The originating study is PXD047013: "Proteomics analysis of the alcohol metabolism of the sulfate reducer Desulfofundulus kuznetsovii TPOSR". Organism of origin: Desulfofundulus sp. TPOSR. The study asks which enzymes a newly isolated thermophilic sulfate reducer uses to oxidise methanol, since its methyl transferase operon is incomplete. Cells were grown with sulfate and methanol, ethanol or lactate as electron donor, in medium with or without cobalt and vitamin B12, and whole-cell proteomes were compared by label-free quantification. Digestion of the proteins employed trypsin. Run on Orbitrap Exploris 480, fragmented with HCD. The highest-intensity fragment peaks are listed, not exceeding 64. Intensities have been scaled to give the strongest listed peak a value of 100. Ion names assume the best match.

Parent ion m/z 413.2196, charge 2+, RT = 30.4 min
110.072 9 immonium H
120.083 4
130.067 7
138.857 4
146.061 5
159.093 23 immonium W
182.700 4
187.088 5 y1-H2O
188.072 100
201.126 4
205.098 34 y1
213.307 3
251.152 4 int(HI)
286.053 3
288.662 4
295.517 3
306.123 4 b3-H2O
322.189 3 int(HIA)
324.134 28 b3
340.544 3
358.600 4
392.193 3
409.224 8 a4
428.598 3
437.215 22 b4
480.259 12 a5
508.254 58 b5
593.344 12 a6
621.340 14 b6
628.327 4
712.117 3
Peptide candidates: {"GEHIALW": "95%"}
Mods: none
Chemical formula: C39H56N10O10
Monoisotopic mass: 824.4181 Da
Precursor error: +7.9 ppm
Share of listed intensity explained: 60%
Backbone bonds with an ion: 4 of 6
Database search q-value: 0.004
Neutral mass: 824.425 Da
Specificity: one end was not made by the enzyme
Residues the ladder does not order: G1-H3